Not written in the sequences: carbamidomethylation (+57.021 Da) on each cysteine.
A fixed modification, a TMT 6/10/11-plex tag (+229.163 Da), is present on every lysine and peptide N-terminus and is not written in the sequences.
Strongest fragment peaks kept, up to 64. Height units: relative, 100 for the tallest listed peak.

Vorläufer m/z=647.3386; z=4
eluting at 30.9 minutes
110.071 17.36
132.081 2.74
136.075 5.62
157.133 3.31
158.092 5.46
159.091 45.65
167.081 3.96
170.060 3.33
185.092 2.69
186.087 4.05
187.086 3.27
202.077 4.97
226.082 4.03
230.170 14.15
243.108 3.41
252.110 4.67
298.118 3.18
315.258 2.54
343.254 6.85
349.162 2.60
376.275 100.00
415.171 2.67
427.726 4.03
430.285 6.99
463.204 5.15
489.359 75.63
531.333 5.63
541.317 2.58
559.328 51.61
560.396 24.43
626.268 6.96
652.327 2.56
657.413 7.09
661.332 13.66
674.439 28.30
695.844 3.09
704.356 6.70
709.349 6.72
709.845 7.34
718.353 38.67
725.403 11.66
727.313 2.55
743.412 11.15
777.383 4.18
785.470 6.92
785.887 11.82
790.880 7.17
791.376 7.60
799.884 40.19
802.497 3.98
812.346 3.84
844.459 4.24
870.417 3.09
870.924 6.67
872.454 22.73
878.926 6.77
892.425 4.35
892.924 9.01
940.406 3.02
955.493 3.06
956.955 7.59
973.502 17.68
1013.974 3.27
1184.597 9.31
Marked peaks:
y1 +K	376.28
y2 +I	489.36
y3 +A	560.40
y4 +N	674.44
y5 +Q	802.50
b1 +L	343.25
b2 +S	430.29
b3 +E	559.33
b5 +PS	743.41
b6 +E	872.45
b7 +T	973.50
b9 +PN	1184.60
b10^2 +H	661.33
b11^2 +N	718.35
b12^2 +Y	799.88
b13^2 +W	892.92
b14^2 +Q	956.96
b15^2 +N	1013.97
y4-NH3	657.41
y5-NH3	785.47
b3-H2O	541.32
b5-H2O	725.40
b7-H2O	955.49
b10-H2O^2	652.33
b11-H2O^2	709.35
b11-NH3^2	709.85
b12-H2O^2	790.88
b12-NH3^2	791.38
a1	315.26
a3	531.33
a6	844.46
internal NA-CO	158.09
internal PS-H2O	167.08
internal PS	185.09
internal NA	186.09
internal QN	243.11
internal NH	252.11
internal PNH	349.16
internal HNY	415.17
internal PNHN	463.20
internal PNHNY	626.27
internal PNHNYW	812.35
immonium H	110.07
immonium Y	136.08
immonium W	159.09
tag ion	230.17
Candidate sequences:
#1 LSEPSETPNHNYWQNAIK - 0.99
Formula: C110[13C]8H178N28[15N]2O35 | Calculated mass: 2585.3280 Da | Intensity explained: 89% | Bonds covered: 15 of 17 | Order taken from the database: P4-S5, P8-N9

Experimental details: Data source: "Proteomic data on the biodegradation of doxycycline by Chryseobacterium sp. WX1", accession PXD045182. The sample derives from Chryseobacterium sp. P567. Sample details: strain: WX1; material: cells; time: 24 h; medium: doxycycline degradation medium. Cleaved with trypsin. Mass spectrometer: Orbitrap Exploris 480. Fragmentation method: HCD.